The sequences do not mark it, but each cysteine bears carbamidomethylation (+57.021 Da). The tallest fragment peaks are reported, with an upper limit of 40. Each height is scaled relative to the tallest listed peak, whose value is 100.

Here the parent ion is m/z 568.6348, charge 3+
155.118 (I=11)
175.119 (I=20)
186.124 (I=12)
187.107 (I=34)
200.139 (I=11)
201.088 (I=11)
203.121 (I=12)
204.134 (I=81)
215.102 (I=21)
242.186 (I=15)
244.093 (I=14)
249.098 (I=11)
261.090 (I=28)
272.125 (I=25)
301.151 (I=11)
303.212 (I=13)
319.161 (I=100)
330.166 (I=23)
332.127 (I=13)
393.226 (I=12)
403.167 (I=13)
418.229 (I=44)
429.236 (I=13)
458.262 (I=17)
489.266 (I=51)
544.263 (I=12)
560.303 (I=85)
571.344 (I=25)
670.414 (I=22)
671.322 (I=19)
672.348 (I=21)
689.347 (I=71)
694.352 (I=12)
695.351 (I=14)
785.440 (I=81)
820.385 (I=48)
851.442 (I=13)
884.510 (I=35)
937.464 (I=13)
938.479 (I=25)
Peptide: LKTDLVDVMEAAVDGK - 99%
Mods: none
Elemental formula: C73H126N18O26S
Theoretical neutral mass: 1702.8811 Da
Share of listed intensity explained: 80%
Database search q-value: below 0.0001
Protein match: Phosphoribosylamine--glycine ligase (purD, Q1LQA6)
Order taken from the database: L1-K2, T3-D4, G15-K16
Annotated peaks: 186.124 y2-H2O+; 187.107 y2-NH3+; 201.088 EA internal; 204.134 y2+; 215.102 VD internal; 242.186 b2+; 261.090 ME internal; 272.125 EAA internal; 301.151 y3-H2O+; 319.161 y3+; 330.166 TDL internal; 332.127 MEA internal; 393.226 b7++; 403.167 MEAA internal; 418.229 y4+; 429.236 TDLV internal; 458.262 b4+; 489.266 y5+; 560.303 y6+; 571.344 b5+; 670.414 b6+; 689.347 y7+; 785.440 b7+; 820.385 y8+; 884.510 b8+

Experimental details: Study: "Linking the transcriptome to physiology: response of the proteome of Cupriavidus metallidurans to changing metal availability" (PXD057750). In terms of species, the sample is from Cupriavidus metallidurans CH34. Ultrasonication, ultracentrifugation into soluble and membrane fractions, SP3 digestion with trypsin/Lys-C, C18 cleanup; 180 min nanoLC gradient, Orbitrap Exploris 480 with FAIMS, label-free. Experimental condition: medium: Tris-buffered mineral salt medium with sodium gluconate. Protease: trypsin. Acquired on Orbitrap Exploris 480 with HCD.